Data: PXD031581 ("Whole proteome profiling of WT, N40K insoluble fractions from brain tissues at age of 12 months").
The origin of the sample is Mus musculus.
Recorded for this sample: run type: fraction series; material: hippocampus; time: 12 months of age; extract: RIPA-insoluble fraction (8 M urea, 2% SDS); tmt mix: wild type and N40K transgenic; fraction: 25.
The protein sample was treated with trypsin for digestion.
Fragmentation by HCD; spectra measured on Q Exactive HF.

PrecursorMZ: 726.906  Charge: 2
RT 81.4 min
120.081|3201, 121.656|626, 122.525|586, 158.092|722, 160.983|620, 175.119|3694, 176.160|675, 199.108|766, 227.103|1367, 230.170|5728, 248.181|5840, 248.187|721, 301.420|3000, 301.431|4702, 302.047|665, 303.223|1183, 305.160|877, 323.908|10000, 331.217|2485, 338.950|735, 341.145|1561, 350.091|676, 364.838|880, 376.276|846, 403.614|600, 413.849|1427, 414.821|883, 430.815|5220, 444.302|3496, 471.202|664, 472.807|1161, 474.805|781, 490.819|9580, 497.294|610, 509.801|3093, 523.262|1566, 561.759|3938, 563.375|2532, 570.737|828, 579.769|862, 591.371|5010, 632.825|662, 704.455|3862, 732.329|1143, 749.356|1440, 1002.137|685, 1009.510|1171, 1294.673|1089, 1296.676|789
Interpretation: [TMT6plex]-TLFIPENSFR (99%)
PTMs: a TMT 6/10/11-plex tag on the N-terminus
Cleavages seen: 6 of 9
Assignments: {"120.081": "immonium F", "158.092": "y1-NH3", "175.119": "y1", "230.170": "intact tag", "303.223": "a1", "305.160": "y2-NH3", "331.217": "b1", "341.145": "int PEN", "444.302": "b2", "523.262": "y4", "563.375": "a3", "591.371": "b3", "704.455": "b4", "732.329": "y6-NH3", "749.356": "y6", "1009.510": "y8"}